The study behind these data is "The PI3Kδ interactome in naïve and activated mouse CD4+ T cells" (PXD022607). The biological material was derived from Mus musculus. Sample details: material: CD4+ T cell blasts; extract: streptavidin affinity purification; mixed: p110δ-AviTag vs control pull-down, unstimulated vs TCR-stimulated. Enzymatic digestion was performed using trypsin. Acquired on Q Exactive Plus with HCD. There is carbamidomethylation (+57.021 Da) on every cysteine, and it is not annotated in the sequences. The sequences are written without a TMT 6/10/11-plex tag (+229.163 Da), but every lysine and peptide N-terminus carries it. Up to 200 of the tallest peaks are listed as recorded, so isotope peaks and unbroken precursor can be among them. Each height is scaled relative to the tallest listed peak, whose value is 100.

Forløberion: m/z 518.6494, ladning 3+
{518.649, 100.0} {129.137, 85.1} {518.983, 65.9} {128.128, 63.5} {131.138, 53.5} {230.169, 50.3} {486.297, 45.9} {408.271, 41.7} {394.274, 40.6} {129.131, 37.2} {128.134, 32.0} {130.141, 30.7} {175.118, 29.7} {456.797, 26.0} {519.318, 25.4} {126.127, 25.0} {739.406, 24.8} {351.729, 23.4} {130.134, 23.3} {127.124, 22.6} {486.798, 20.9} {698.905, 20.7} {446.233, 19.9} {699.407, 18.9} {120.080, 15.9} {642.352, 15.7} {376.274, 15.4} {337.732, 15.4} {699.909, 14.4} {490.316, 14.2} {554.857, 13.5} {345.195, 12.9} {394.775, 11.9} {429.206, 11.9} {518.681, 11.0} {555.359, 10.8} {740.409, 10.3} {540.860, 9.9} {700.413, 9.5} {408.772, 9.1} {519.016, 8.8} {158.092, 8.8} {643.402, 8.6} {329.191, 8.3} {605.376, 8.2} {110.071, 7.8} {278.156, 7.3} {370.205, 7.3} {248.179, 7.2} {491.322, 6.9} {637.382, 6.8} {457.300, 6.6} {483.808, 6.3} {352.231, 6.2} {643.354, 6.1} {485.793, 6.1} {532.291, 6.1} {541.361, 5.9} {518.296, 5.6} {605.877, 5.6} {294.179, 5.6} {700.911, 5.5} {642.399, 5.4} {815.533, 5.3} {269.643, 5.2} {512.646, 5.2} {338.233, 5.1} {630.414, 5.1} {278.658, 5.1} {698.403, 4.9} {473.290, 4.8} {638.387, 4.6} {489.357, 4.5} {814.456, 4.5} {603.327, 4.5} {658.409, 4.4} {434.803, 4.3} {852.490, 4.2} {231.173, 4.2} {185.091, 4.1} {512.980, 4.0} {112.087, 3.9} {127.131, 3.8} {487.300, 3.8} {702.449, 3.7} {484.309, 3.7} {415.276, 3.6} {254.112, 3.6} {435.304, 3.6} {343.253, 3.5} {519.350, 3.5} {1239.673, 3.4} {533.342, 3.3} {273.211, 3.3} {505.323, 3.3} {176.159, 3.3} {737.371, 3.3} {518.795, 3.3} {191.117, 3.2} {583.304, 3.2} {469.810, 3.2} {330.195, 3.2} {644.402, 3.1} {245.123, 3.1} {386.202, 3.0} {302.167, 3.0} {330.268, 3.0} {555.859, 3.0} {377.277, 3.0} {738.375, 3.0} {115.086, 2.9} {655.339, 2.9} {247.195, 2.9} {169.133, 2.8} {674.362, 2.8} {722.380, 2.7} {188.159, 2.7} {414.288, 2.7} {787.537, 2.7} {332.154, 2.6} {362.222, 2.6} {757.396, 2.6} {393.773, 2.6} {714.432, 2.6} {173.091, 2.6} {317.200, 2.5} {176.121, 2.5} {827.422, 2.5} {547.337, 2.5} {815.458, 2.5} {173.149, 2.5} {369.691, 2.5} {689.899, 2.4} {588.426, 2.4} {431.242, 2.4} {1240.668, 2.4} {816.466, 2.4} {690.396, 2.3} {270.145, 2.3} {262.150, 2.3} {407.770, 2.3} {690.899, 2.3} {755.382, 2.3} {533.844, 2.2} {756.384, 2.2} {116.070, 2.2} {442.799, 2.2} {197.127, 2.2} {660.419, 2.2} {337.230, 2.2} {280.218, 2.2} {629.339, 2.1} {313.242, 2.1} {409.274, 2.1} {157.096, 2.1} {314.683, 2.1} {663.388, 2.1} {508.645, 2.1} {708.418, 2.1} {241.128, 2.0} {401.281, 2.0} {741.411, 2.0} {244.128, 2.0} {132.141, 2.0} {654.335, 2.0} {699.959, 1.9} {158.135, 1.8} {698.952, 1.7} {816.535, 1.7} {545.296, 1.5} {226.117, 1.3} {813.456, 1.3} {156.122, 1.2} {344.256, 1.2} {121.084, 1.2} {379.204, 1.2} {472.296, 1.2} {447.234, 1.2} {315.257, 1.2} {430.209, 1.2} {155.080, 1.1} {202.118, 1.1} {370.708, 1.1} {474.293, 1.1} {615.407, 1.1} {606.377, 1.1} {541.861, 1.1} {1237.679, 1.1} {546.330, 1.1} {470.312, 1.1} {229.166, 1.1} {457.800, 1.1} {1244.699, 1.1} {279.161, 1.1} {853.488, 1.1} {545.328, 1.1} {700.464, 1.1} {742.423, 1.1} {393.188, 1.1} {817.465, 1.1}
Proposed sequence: DKLPPVPSSR
Certainty: almost certain
Modified residues: only the fixed ones; Formula: C64[13C]8H122N16[15N]2O19; Theoretical neutral mass: 1552.9343 Da; Error: -5.1 ppm; Taxon: Mus musculus; Measured neutral mass: 1552.926 Da
Assigned peaks: 112.087 (imm. R-NH3) | 126.127 (tag reporter) | 127.124 (tag reporter) | 127.131 (tag reporter) | 128.128 (tag reporter) | 128.134 (tag reporter) | 129.131 (tag reporter) | 129.137 (tag reporter) | 130.134 (tag reporter) | 130.141 (tag reporter) | 131.138 (tag reporter) | 132.141 (tag reporter 13C) | 158.092 (y1-NH3) | 175.118 (y1) | 176.121 (y1 13C) | 230.169 (whole tag) | 231.173 (whole tag 13C) | 245.123 (y2-NH3) | 262.150 (y2) | 294.179 (internal PPV) | 317.200 (a1) | 332.154 (y3-NH3) | 345.195 (b1) | 351.729 (b2++) | 352.231 (b2++ 13C) | 370.205 (y7++) | 370.708 (y7++ 13C) | 408.271 (b3++) | 408.772 (b3++ 13C) | 409.274 (b3++ 13C2) | 429.206 (y4-NH3) | 430.209 (y4-NH3 13C) | 446.233 (y4) | 447.234 (y4 13C) | 456.797 (b4++) | 457.300 (b4++ 13C) | 457.800 (b4++ 13C2) | 505.323 (b5++) | 512.646 (precursor-H2O+++) | 512.980 (precursor-H2O+++ 13C) | 518.649 (precursor+++) | 518.983 (precursor+++ 13C) | 519.318 (precursor+++ 13C2) | 545.296 (y5) | 554.857 (b6++) | 555.359 (b6++ 13C) | 555.859 (b6++ 13C2) | 605.376 (y9++) | 605.877 (y9++ 13C) | 606.377 (y9++ 13C2) | 642.352 (y6) | 643.354 (y6 13C) | 702.449 (b2) | 722.380 (y7-NH3) | 739.406 (y7) | 740.409 (y7 13C) | 741.411 (y7 13C2) | 787.537 (a3) | 815.533 (b3) | 816.535 (b3 13C) | 852.490 (y8) | 853.488 (y8 13C)